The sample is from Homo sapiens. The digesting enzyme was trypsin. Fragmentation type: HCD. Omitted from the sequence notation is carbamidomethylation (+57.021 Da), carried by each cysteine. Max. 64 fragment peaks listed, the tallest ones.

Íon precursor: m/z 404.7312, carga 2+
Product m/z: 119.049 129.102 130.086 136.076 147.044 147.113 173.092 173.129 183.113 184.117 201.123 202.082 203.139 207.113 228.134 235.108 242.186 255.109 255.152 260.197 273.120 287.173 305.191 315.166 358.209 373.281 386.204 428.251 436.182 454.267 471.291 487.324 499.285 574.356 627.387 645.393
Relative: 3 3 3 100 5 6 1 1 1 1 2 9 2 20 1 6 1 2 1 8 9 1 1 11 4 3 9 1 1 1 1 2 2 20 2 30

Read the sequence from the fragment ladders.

Precursor m/z 404.7312 at 2+ works out to 807.448 Da neutral mass.

Reading the y ions from the C-terminus, with water plus a proton (19.018) as the start:
y1 147.113: +128.095 = K
y2 260.197: +113.084 = L/I
y3 373.281: +113.084 = L/I
y4 487.324: +114.043 = N
y5 574.356: +87.032 = S
y6 645.393: +71.037 = A
How far from the last y ion to MH+? 163.06 = Y

Stepping through the b ions from the N-terminus, beginning from a proton (1.007):
b2 235.108: +234.101 = a gap (could be A + Y, or F + S, or H + P, in either order)
b4 436.182: +201.074 = a gap (could be N + S, in either order)
Delta mass, final b ion to full peptide (MH+ minus water): 354.26 = an unread stretch

YASNLLK matches; calculated mass 807.449 Da. Telling L from I takes more than these masses.

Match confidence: 0.99
Peak annotations:
147.113 y1
260.197 y2
373.281 y3
487.324 y4
574.356 y5
645.393 y6
235.108 b2
436.182 b4
129.102 y1-H2O
130.086 y1-NH3
242.186 y2-H2O
627.387 y6-H2O
207.113 a2
202.082 internal SN
228.134 internal NL
255.109 internal ASN-H2O
273.120 internal ASN
315.166 internal SNL
386.204 internal ASNL
428.251 internal SNLL
136.076 immonium Y